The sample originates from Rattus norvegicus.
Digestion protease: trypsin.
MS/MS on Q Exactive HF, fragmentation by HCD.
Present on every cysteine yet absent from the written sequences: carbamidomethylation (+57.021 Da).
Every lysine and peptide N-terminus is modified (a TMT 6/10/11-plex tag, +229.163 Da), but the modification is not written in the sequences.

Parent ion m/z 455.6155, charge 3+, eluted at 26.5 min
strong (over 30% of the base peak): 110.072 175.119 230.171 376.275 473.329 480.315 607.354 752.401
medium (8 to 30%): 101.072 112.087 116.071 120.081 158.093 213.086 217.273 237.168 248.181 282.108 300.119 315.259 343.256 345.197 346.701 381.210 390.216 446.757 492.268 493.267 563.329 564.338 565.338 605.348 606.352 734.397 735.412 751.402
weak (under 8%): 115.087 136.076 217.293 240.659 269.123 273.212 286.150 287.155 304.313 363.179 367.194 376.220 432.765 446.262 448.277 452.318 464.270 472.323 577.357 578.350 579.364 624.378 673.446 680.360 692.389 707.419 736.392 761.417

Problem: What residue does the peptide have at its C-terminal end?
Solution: That is lysine (K).

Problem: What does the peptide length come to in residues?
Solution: Residues: 8.

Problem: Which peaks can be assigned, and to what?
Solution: 376.275: y_1 +K, 473.329: y_2 +P, 237.168: y_2++, 673.446: y_4 +SL, 343.256: b_1 +I, 480.315: b_2 +H, 240.659: b_2++, 692.389: b_4 +PD, 346.701: b_4++, 390.216: b_5++ +S, 446.757: b_6++ +L, 761.417: b_5-H2O, 381.210: b_5-H2O++, 315.259: a_1, 452.318: a_2, 282.108: internal PDS-H2O, 300.119: internal PDS, 110.072: immonium H, 230.171: intact tag

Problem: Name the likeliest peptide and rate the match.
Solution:
1. IHPDSLPK [99%]

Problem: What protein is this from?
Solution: E3 ubiquitin-protein ligase NEURL1 (Neurl1, A0A8I5ZN22), residues 133 to 140.

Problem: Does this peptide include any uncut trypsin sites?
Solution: No missed cleavages.